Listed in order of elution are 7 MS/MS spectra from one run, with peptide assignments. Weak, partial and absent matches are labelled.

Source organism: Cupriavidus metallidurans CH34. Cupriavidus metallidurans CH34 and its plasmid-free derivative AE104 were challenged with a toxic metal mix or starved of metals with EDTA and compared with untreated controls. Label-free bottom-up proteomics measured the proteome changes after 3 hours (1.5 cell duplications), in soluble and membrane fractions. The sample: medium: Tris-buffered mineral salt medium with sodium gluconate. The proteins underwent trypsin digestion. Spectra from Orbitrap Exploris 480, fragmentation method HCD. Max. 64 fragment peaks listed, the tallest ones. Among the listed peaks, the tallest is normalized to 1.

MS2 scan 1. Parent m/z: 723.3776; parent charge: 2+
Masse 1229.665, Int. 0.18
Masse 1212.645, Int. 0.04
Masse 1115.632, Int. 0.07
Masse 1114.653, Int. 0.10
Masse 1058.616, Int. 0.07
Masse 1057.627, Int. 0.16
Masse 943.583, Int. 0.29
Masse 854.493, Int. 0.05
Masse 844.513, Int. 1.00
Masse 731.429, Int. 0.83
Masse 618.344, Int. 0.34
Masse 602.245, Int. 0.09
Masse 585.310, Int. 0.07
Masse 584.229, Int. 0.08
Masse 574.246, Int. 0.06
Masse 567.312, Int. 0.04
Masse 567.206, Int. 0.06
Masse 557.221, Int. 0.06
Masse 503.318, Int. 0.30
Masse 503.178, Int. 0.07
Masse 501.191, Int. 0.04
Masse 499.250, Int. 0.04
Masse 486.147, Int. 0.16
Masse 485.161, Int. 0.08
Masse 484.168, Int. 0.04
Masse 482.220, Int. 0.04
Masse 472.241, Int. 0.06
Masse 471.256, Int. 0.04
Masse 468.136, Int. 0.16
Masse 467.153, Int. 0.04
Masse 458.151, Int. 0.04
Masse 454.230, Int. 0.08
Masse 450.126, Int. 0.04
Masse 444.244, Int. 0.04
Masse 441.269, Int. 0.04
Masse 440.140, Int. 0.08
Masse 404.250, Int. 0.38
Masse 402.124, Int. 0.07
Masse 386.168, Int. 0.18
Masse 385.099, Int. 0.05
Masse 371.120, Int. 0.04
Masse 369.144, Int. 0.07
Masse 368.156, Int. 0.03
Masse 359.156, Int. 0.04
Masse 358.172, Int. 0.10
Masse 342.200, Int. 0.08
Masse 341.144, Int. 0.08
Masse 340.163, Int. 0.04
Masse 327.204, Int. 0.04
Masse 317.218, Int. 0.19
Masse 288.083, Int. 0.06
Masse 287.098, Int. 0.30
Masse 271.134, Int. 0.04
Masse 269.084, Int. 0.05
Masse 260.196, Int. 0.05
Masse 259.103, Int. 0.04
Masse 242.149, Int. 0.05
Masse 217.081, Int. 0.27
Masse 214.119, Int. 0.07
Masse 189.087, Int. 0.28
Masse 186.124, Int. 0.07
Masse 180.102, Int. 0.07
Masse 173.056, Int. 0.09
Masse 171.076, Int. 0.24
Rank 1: TDN[Deamidated]GNVILDVSGLK, strong, 85%; or TDNGN[Deamidated]VILDVSGLK, very weak, 10%
Ions assigned under the best match:
173.06: int. N[Deamidated]G
186.12: int. NV-CO
189.09: a2
214.12: int. NV
217.08: b2
260.20: y2
287.10: int. N[Deamidated]GN
288.08: int. DN[Deamidated]G
317.22: y3
327.20: int. NVI
342.20: int. ILD
359.16: int. DVSG
371.12: b4-H2O
386.17: int. N[Deamidated]GNV
402.12: int. DN[Deamidated]GN
404.25: y4
441.27: int. VILD
485.16: b5-H2O
486.15: b5-NH3
503.18: b5
503.32: y5
574.25: a6
584.23: b6-H2O
602.25: b6
618.34: y6
731.43: y7
844.51: y8
943.58: y9
1057.63: y10
1114.65: y11
1212.65: y12-NH3
1229.67: y12

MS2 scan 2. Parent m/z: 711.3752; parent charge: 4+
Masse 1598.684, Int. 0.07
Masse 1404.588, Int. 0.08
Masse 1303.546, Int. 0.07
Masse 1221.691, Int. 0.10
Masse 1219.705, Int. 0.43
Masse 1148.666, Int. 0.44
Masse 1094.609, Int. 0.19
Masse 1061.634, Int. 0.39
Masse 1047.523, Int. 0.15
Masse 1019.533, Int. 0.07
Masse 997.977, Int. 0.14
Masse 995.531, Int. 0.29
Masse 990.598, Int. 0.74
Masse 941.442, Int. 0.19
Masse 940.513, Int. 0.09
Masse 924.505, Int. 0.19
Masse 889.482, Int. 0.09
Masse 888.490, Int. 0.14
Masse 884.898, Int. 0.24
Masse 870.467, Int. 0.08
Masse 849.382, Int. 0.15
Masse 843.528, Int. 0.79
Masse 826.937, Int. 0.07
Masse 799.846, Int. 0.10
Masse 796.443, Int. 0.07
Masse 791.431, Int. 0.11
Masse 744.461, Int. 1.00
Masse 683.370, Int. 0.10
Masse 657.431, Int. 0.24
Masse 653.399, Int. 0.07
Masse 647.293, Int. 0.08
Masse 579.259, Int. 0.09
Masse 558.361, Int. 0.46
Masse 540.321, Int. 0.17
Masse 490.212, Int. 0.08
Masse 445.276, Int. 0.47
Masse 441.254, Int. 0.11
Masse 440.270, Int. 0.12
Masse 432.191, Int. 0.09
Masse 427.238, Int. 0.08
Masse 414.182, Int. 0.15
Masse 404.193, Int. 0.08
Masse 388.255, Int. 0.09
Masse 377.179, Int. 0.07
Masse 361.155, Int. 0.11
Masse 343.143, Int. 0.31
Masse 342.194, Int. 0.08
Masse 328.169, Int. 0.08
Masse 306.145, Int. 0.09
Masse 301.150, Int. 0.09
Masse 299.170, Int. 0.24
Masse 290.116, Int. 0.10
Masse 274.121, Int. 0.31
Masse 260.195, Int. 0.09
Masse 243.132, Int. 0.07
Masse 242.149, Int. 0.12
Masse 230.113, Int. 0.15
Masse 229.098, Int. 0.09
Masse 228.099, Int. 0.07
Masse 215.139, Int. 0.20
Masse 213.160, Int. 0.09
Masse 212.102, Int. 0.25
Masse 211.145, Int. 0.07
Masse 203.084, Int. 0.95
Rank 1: LPMVVLTN[Deamidated]AYSASASEIVAGALQDHKR, strong, 90%
Ions assigned:
211.15: b2
440.27: y3
441.25: b4
540.32: b5
653.40: b6
683.37: y5
791.43: y15(2+)
796.44: y6
826.94: y16(2+)
870.47: y17(2+)
924.51: y8
940.51: b9
995.53: y9
1094.61: y10

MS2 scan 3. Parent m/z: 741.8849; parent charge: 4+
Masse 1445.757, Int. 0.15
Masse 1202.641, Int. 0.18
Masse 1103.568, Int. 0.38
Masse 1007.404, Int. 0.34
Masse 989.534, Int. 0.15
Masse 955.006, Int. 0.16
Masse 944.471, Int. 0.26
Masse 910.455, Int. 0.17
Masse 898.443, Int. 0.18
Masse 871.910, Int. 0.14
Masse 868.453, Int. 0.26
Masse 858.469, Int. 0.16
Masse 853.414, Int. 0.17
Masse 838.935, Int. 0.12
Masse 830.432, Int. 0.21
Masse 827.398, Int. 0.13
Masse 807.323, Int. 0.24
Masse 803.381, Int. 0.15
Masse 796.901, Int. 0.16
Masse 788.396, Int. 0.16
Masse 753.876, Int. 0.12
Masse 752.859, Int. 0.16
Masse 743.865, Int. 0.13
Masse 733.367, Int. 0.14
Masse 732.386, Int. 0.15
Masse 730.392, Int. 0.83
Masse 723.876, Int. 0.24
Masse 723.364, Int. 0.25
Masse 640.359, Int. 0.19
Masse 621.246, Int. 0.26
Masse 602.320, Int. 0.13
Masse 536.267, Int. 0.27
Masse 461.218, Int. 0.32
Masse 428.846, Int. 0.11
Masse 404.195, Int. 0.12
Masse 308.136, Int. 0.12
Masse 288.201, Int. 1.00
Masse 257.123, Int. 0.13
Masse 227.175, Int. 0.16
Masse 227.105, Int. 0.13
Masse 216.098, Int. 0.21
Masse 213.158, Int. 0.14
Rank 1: LIQSQSTN[Deamidated]AILTTFNEVNMKPVMDLR, weak, 55%; or LIQ[Deamidated]SQSTNAILTTFNEVNMKPVMDLR, very weak, 20%; or LIQSQ[Deamidated]STNAILTTFNEVNMKPVMDLR, very weak, 15%
Ions assigned under the best match:
227.18: b2
288.20: y2
723.36: y12(2+)
730.39: y6
788.40: y13-NH3(2+)
796.90: y13(2+)
944.47: b9
989.53: y8
1103.57: y9
1202.64: y10

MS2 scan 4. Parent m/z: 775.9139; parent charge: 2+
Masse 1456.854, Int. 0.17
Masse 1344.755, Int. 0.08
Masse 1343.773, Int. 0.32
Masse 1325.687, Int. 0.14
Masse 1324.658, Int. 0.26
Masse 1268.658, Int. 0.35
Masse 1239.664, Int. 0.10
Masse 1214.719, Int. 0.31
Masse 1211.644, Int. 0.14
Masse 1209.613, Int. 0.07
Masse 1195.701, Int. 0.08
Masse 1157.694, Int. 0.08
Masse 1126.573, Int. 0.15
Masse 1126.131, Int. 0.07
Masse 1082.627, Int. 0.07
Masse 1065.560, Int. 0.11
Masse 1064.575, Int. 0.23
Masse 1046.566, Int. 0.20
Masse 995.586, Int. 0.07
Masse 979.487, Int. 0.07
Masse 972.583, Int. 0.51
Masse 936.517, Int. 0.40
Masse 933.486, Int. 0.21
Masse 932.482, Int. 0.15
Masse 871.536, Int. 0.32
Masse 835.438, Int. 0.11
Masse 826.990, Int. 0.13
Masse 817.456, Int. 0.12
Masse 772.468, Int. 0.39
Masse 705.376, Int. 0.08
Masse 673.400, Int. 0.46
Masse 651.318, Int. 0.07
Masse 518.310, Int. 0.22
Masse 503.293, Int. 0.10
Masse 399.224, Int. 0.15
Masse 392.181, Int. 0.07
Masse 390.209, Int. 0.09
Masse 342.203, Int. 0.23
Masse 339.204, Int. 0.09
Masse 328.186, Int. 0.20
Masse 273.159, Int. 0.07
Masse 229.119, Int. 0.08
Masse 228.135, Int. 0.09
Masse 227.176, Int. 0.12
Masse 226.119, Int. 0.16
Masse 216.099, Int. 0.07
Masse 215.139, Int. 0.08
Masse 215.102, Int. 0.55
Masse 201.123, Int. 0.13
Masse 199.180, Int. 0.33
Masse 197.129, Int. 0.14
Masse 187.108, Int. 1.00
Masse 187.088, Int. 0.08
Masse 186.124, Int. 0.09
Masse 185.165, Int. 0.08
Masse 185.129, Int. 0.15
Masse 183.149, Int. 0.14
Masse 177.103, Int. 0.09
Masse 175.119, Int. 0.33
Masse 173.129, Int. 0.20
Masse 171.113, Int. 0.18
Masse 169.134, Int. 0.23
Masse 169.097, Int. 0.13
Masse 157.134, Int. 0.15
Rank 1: LIDYIDIADFPVR selected as M+1, moderate, 70%; or anything else, very weak, 30%
Ions assigned:
175.12: y1
199.18: a2
227.18: b2
342.20: b3
518.31: y4
817.46: y7
932.48: y8
933.49: y8 M+1

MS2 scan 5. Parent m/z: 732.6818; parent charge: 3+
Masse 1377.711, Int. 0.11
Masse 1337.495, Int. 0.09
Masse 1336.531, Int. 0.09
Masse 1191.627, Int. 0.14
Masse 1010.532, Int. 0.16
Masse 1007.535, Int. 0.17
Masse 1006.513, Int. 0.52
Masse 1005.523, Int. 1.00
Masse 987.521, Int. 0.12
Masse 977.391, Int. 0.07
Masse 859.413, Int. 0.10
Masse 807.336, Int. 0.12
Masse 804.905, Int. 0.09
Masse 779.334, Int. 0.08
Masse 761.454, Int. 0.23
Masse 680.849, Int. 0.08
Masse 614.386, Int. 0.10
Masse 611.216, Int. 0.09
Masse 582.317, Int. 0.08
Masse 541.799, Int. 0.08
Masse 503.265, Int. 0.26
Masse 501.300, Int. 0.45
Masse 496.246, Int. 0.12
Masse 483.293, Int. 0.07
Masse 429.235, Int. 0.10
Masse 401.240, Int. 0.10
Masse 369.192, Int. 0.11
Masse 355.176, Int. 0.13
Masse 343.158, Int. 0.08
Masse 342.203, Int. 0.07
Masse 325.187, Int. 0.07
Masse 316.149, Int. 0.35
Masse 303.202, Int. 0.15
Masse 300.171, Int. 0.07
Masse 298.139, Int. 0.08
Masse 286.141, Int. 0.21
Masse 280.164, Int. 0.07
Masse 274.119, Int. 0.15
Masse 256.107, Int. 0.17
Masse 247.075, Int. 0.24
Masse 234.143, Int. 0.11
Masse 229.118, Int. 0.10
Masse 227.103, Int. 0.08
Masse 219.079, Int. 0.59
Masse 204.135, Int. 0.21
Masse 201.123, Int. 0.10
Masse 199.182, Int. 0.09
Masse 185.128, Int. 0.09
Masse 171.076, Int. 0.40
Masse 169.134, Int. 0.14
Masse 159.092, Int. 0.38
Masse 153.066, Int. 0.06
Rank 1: DMINDPVWNNDVFLPTVGK with a sodium ion in place of a proton (+21.982 Da); the site is not settled, strong, 90%
Ions assigned:
159.09: imm. W
204.14: y2
219.08: a2
247.08: b2
303.20: y3
483.29: y5-H2O
501.30: y5
611.22: b5
614.39: y6
761.45: y7
779.33: a7
807.34: b7
1336.53: b11

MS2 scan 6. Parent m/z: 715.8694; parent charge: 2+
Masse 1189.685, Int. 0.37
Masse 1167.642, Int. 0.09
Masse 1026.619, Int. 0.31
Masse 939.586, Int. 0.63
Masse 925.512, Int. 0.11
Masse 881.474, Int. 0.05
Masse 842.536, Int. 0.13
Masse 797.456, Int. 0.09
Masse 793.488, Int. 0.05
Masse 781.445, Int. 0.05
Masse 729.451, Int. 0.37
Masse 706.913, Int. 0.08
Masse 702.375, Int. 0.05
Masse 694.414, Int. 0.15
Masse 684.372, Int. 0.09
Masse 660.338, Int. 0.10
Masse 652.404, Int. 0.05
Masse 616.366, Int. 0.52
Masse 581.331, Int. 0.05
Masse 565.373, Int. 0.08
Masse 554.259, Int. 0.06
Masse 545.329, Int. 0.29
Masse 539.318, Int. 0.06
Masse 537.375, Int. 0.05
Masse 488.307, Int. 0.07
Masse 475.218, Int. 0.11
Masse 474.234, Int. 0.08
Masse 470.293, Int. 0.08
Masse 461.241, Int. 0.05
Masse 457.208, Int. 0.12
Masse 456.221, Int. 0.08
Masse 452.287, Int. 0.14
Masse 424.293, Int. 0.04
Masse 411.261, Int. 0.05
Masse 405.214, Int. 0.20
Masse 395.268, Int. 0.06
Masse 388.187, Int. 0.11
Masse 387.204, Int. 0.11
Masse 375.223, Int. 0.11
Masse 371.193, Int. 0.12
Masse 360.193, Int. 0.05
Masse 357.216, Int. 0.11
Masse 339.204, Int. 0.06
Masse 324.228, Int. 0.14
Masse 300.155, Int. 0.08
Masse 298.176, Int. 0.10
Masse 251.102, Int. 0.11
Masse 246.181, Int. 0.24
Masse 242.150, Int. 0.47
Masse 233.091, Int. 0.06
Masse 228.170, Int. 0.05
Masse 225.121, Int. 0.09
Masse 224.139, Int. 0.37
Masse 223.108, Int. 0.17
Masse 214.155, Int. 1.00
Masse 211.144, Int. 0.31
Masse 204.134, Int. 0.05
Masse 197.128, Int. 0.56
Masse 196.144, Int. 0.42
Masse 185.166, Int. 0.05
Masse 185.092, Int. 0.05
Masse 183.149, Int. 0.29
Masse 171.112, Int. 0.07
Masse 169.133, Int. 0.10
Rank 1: no confident match

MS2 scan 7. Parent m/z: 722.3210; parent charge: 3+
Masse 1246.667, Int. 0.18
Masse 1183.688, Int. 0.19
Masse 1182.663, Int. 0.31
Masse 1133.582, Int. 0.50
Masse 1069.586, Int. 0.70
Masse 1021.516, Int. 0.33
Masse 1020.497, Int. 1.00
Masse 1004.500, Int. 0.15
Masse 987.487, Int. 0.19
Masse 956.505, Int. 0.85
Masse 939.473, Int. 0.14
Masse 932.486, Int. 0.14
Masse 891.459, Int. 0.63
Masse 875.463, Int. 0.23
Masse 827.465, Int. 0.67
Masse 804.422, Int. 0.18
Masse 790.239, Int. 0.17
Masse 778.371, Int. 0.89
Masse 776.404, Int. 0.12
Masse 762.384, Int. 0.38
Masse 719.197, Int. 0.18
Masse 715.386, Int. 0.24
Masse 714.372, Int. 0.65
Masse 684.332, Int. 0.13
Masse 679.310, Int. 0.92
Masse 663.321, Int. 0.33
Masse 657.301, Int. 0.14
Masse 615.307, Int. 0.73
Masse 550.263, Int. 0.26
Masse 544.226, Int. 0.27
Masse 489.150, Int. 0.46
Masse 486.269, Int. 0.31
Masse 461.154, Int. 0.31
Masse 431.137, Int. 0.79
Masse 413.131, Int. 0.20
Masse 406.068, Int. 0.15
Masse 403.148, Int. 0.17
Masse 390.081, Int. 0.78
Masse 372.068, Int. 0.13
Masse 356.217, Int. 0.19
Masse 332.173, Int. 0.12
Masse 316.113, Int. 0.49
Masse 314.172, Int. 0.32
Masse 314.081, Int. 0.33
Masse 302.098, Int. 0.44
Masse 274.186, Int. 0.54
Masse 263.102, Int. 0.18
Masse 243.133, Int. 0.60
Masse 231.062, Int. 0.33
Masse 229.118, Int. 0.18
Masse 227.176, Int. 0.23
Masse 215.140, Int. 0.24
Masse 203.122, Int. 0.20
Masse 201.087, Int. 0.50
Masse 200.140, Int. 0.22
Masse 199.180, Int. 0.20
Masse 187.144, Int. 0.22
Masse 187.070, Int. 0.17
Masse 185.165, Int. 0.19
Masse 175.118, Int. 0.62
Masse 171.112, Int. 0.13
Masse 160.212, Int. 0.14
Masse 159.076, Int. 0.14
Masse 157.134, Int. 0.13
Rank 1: C[Pyro-carbamidomethyl]DMVDDAELLELVEM[Oxidation]EVR, moderate, 70%; or anything else, very weak, 30%
Ions assigned:
175.12: y1
274.19: y2
302.10: int. DDA
314.17: int. AEL
316.11: int. DAE
356.22: int. ELL
372.07: b3-H2O
390.08: b3
431.14: int. DDAE
461.15: a4
486.27: y4-CH4SO
489.15: b4
550.26: y4
615.31: y5-CH4SO
679.31: y5
714.37: y6-CH4SO
719.20: b6
778.37: y6
790.24: b7
827.47: y7-CH4SO
891.46: y7
956.51: y8-CH4SO
1020.50: y8
1069.59: y9-CH4SO
1133.58: y9
1182.66: y10-CH4SO
1246.67: y10